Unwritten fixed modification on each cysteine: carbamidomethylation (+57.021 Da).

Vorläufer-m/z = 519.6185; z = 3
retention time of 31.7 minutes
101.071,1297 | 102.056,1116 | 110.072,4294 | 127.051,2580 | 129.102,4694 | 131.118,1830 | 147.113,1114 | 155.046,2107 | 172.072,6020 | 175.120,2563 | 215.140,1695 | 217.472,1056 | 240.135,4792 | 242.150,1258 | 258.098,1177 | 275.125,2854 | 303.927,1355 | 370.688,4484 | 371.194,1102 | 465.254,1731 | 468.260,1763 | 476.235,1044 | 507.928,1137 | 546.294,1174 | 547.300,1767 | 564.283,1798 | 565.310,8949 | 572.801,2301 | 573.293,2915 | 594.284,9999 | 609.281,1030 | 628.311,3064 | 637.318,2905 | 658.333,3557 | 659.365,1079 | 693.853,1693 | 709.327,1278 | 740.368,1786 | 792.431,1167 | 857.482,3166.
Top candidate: HHPSIQPTLEGGKR
Confidence: 90%
Modifications: none; Monoisotopic mass: 1555.8219 Da; Error: +7.5 ppm; Order taken from the database: P3-Q6, P7-L9, E10-K13
Labelled peaks: 175.120 y1 | 546.294 y5 | 857.482 y8 | 275.125 b2 | 101.071 immonium Q | 102.056 immonium E | 110.072 immonium H

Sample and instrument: The sample was obtained from Mus musculus. Conditions of this sample: genotype: wild type; health: healthy. The protease here was trypsin. Setup: Q Exactive HF-X, HCD.